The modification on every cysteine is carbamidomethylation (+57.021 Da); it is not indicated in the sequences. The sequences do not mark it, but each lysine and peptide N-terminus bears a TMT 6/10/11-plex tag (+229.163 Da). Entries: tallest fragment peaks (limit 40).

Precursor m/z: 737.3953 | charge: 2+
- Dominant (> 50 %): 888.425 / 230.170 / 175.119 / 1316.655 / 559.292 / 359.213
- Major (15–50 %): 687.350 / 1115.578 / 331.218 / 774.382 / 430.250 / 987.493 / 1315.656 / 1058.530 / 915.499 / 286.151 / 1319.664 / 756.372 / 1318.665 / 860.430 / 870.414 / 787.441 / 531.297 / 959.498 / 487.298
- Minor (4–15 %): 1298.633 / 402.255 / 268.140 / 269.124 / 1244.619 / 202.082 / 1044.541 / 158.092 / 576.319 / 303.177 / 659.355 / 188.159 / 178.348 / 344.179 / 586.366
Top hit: EAEQSNVALQR - 99%
Mods: only the fixed ones; Molecular formula: C58[13C]4H105N18[15N]O22; Error: -1.7 ppm; Share of listed intensity explained: 78%; Cleavages seen: 10 of 10
Annotated peaks:
158.09: y1-NH3
175.12: y1
202.08: int. SN
230.17: whole tag
286.15: y2-NH3
303.18: y2
331.22: a1
359.21: b1
402.26: a2
430.25: b2
487.30: y4
531.30: a3
559.29: b3
586.37: y5
659.36: a4
687.35: b4
756.37: b5-H2O
774.38: b5
787.44: y7
860.43: a6
870.41: b6-H2O
888.43: b6
915.50: y8
959.50: a7
987.49: b7
1044.54: y9
1058.53: b8
1115.58: y10

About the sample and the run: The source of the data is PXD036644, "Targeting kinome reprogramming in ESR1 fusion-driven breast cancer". Species in the dataset: Homo sapiens and Mus musculus. Sample conditions: material: patient-derived xenograft tumor; clinical group: ER-positive breast cancer; fraction: 05. Digest: trypsin. How were the spectra acquired? On LTQ Orbitrap, using HCD.